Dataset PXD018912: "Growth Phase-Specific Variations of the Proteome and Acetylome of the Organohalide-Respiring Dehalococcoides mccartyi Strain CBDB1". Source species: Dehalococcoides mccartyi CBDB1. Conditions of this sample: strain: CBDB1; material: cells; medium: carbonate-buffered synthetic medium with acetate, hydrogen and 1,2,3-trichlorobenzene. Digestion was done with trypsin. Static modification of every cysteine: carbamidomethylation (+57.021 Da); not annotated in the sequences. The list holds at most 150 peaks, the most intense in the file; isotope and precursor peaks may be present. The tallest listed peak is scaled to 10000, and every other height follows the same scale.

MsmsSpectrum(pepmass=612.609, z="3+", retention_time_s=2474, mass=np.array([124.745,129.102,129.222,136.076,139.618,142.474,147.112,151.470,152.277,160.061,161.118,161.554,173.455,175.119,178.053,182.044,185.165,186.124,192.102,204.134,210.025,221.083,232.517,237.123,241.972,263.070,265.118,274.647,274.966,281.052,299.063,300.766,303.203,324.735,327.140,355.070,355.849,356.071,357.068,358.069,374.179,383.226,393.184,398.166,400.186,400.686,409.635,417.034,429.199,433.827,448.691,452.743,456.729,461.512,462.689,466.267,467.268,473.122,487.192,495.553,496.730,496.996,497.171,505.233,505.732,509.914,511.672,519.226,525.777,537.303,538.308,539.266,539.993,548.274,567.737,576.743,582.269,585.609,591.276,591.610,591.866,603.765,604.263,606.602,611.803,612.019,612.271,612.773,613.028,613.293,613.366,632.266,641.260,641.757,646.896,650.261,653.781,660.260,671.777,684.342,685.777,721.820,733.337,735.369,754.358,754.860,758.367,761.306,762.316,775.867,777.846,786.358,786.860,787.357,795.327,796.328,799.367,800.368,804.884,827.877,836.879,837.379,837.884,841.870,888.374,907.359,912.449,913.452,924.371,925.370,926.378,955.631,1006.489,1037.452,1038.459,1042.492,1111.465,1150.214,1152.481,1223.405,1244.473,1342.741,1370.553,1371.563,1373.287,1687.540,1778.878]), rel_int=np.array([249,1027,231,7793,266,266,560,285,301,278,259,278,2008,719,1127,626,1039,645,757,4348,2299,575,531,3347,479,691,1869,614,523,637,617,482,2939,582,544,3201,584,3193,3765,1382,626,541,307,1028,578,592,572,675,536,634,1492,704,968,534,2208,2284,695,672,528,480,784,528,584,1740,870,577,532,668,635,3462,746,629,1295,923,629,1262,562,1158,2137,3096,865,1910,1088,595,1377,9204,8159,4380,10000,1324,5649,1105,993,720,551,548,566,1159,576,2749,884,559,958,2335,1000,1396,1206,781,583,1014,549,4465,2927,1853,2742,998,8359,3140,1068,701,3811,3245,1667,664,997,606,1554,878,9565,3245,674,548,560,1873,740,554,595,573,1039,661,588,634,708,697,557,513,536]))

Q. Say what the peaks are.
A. 147.112 y1, 204.134 y2, 303.203 y3, 466.267 y4, 537.303 y5, 684.342 y6, 799.367 y7, 400.186 y7^2, 912.449 y8, 456.729 y8^2, 786.358 y14^2, 836.879 y15^2, 265.118 b2, 795.327 b7, 398.166 b7^2, 924.371 b8, 462.689 b8^2, 1037.452 b9, 519.226 b9^2, 1152.481 b10, 576.743 b10^2, 650.261 b11^2, 1370.553 b12, 685.777 b12^2, 129.102 y1-18, 186.124 y2-18, 735.369 y7-64, 754.358 y14-64^2, 777.846 y14-17^2, 804.884 y15-64^2, 827.877 y15-18^2, 567.737 b10-18^2, 641.260 b11-18^2, 237.123 a2, 591.276 precursor-64^3, 606.602 precursor-18^3, 263.070 DM[Oxidation] internal, 497.171 DM[Oxidation]AY internal, 136.076 immonium Y, 400.686 y7^2 M+1, 467.268 y4 M+1, 538.308 y5 M+1, 591.610 precursor-64^3 M+1, 641.757 b11-18^2 M+1, 754.860 y14-64^2 M+1, 786.860 y14^2 M+1, 787.357 y14^2 M+2, 796.328 b7 M+1, 800.368 y7 M+1, 837.379 y15^2 M+1, 837.884 y15^2 M+2, 913.452 y8 M+1, 925.370 b8 M+1, 926.378 b8 M+2, 1038.459 b9 M+1, 1371.563 b12 M+1

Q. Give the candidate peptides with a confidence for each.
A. YTGRDSDELDM[Oxidation]AYVGK, 99%

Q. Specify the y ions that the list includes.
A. y1, y2, y3, y4, y5, y6, y7, y8, y14 and y15.

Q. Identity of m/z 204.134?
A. m/z 204.134 is assigned as y2, that is, the last 2 residues (GK), charge 1+.